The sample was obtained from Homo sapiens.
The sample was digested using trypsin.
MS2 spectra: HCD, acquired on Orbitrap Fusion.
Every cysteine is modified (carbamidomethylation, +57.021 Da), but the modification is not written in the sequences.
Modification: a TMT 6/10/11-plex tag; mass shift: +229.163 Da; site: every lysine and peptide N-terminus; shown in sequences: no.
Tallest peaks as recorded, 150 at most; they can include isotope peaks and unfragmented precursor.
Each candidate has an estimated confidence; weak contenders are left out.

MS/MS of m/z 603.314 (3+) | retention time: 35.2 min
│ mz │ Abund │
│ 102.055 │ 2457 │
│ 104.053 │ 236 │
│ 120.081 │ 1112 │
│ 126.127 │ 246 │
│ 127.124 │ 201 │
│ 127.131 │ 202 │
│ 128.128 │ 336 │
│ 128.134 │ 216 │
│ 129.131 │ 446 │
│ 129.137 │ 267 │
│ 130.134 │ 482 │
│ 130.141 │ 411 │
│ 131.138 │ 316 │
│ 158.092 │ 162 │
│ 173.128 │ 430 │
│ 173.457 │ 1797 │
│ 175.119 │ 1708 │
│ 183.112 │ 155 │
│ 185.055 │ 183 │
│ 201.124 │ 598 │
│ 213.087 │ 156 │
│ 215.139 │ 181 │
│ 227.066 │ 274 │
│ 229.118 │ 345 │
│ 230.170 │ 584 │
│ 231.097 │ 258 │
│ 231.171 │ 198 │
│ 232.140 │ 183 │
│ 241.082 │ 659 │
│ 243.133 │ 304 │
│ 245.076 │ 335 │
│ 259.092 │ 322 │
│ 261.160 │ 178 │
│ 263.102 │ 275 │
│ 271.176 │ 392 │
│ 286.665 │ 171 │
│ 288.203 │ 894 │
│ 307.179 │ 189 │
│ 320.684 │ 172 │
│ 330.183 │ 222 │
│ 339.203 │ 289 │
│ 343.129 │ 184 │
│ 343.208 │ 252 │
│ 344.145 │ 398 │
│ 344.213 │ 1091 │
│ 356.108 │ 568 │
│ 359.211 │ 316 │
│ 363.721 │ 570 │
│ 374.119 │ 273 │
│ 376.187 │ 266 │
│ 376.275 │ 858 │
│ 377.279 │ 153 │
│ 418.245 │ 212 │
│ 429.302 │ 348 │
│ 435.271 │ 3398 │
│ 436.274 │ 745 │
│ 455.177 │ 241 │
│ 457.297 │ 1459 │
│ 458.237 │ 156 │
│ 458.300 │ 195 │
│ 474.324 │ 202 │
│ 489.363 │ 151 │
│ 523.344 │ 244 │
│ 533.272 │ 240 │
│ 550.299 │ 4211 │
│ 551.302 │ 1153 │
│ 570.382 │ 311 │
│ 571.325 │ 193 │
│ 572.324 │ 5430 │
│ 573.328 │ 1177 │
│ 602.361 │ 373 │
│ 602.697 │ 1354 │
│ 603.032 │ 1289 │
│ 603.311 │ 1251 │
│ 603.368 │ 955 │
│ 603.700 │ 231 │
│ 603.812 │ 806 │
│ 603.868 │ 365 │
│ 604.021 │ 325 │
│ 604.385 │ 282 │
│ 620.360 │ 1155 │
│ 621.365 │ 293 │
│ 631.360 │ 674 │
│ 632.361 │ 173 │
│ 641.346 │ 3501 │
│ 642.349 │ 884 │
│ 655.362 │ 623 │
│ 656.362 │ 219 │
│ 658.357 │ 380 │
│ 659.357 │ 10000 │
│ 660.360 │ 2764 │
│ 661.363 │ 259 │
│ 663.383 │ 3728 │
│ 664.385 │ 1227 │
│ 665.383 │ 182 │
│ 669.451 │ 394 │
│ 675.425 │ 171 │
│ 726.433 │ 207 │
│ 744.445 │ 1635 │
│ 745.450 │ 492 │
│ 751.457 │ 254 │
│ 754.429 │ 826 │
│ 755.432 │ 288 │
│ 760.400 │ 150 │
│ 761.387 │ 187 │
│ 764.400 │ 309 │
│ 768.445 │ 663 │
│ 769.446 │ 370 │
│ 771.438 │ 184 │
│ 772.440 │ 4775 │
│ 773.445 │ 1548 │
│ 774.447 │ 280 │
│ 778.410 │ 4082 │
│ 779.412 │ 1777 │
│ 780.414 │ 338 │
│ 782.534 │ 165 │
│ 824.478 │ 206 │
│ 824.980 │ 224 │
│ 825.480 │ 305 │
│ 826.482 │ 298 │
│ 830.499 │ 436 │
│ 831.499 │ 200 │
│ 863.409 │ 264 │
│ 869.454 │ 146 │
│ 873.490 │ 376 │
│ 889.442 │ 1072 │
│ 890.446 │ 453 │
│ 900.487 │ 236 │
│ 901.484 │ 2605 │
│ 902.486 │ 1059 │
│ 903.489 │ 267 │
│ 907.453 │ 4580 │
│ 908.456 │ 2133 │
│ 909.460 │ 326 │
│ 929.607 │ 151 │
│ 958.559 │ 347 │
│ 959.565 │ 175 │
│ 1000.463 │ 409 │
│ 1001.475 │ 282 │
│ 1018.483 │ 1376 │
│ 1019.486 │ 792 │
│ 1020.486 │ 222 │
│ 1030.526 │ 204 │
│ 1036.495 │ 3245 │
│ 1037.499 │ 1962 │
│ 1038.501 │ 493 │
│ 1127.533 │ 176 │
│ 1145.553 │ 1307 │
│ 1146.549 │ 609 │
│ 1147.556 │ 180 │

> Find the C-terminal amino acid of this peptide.
Arginine, i.e. R.

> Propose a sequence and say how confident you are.
1. NLDSLEEDLDFLR (0.99)

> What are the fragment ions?
175.12 y1 | 288.20 y2 | 435.27 y3 | 550.30 y4 | 663.38 y5 | 778.41 y6 | 907.45 y7 | 1036.50 y8 | 344.21 b1 | 457.30 b2 | 572.32 b3 | 659.36 b4 | 772.44 b5 | 901.48 b6 | 1030.53 b7 | 1145.55 b8 | 158.09 y1-NH3 | 271.18 y2-NH3 | 418.25 y3-NH3 | 533.27 y4-NH3 | 760.40 y6-H2O | 761.39 y6-NH3 | 889.44 y7-H2O | 1018.48 y8-H2O | 641.35 b4-H2O | 754.43 b5-H2O | 1127.53 b8-H2O | 429.30 a2 | 631.36 a4 | 744.45 a5 | 873.49 a6 | 603.31 p+++ | 173.13 internal SL-CO | 183.11 internal SL-H2O | 201.12 internal SL | 215.14 internal LE-CO | 227.07 internal ED-H2O | 229.12 internal LD | 231.10 internal EE-CO | 241.08 internal EE-H2O | 243.13 internal LE | 245.08 internal ED | 259.09 internal EE | 261.16 internal FL | 263.10 internal DF | 344.15 internal DLD | 356.11 internal EED-H2O | 374.12 internal EED | 376.19 internal LDF | 102.06 E immonium | 120.08 F immonium | 230.17 cleaved tag | 126.13 reporter | 127.12 reporter | 127.13 reporter | 128.13 reporter | 128.13 reporter | 129.13 reporter | 129.14 reporter | 130.13 reporter | 130.14 reporter | 131.14 reporter | 231.17 cleaved tag M+1 | 436.27 y3 M+1 | 458.30 b2 M+1 | 551.30 y4 M+1 | 573.33 b3 M+1 | 632.36 a4 M+1 | 642.35 b4-H2O M+1 | 660.36 b4 M+1 | 661.36 b4 M+2 | 664.39 y5 M+1 | 665.38 y5 M+2 | 745.45 a5 M+1 | 755.43 b5-H2O M+1 | 773.45 b5 M+1 | 774.45 b5 M+2 | 779.41 y6 M+1 | 780.41 y6 M+2 | 890.45 y7-H2O M+1 | 902.49 b6 M+1 | 903.49 b6 M+2 | 908.46 y7 M+1 | 909.46 y7 M+2 | 1019.49 y8-H2O M+1 | 1020.49 y8-H2O M+2 | 1037.50 y8 M+1 | 1038.50 y8 M+2 | 1146.55 b8 M+1 | 1147.56 b8 M+2